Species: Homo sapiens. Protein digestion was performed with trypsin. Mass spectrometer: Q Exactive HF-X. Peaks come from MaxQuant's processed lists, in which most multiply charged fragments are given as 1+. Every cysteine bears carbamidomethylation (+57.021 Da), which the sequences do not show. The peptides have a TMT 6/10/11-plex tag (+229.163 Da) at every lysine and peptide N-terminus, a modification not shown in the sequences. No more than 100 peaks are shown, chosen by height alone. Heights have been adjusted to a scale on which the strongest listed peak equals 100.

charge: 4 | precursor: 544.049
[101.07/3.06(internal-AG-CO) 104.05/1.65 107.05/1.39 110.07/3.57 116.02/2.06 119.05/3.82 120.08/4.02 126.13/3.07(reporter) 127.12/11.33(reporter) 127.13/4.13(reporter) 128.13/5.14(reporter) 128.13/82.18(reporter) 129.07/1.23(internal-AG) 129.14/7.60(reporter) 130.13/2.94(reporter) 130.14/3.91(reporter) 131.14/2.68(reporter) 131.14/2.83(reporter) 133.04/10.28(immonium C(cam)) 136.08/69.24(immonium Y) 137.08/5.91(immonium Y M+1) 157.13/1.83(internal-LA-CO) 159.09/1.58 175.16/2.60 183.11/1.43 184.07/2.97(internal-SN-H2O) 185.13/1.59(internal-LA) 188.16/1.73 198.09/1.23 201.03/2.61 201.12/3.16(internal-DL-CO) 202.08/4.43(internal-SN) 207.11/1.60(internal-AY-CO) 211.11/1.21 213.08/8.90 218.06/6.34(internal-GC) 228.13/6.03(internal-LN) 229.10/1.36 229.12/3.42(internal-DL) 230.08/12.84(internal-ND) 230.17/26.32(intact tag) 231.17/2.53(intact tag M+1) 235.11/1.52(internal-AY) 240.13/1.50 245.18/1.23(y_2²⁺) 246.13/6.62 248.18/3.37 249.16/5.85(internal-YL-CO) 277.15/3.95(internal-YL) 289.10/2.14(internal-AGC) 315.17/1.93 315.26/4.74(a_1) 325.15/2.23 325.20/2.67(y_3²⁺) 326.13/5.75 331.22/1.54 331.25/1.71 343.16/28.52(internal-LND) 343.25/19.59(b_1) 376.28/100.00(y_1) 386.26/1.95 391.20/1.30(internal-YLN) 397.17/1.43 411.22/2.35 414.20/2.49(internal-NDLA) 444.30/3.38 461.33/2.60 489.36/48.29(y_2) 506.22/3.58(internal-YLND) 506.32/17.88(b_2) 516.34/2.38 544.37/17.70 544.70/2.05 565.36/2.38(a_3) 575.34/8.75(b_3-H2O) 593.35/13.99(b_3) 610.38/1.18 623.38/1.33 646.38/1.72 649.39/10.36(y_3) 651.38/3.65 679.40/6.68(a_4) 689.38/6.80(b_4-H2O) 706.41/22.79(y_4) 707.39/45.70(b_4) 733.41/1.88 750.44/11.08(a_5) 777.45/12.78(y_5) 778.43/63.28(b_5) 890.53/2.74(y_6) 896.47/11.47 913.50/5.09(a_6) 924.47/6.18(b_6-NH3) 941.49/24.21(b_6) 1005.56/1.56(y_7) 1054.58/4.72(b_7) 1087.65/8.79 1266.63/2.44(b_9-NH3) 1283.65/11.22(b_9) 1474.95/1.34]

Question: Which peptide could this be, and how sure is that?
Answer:
  LYSNAYLNDLAGCIK [99%]

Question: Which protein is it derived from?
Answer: Aldehyde dehydrogenase 1A1 (ALDH1A1, P00352), residues 114 to 128.

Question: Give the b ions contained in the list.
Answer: b1, b2, b3, b4, b5, b6, b7 and b9.

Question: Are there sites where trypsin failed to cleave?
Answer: It has none.

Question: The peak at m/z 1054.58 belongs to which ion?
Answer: It is b_7 at m/z 1054.58: the first 7 residues (LYSNAYL), charge 1+.